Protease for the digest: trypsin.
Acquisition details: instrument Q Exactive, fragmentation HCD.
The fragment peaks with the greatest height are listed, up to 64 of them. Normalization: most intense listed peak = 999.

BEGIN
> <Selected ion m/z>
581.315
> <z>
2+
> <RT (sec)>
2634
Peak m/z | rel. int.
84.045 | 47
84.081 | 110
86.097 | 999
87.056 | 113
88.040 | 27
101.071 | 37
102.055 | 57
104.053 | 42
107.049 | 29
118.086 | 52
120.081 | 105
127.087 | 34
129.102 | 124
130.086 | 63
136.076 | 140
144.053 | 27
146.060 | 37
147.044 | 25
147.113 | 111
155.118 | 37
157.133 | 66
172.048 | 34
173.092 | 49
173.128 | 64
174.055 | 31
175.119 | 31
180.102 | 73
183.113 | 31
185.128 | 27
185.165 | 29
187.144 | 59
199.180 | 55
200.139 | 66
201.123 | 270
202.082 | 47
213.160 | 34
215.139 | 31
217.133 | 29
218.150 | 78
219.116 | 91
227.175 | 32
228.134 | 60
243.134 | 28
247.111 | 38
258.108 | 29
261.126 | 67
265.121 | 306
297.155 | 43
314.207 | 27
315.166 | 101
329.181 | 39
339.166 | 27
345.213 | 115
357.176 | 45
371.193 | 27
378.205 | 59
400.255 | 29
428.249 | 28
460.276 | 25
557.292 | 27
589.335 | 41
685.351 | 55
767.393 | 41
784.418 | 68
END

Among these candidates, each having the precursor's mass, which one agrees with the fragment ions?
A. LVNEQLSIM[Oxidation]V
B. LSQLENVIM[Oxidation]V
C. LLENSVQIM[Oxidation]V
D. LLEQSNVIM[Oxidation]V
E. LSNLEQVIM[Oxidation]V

(E)
In terms of matched b and y ions, the counts are 5 for A, 7 for B, 6 for C, 6 for D and 9 for E.

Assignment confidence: firm
Peak assignments:
imm E-H2O	84.045
imm L/I	86.097
imm N	87.056
imm Q	101.071
imm E	102.055
imm M	104.053
y1	118.086
a2	173.128
b2-H2O	183.113
int(VI-CO)	185.165
int(NL-CO)	200.139
b2	201.123
int(SN)	202.082
int(VI)	213.160
int(LE-CO)	215.139
int(NL)	228.134
int(LE)	243.134
y2-H2O	247.111
int(EQ)	258.108
int(IM[Oxidation])	261.126
y2	265.121
b3-H2O	297.155
y3-CH4SO	314.207
b3	315.166
int(NLE-H2O)	339.166
int(NLE)	357.176
int(LEQ)	371.193
y3	378.205
a4	400.255
b4	428.249
b5	557.292
b6	685.351
b7-NH3	767.393
b7	784.418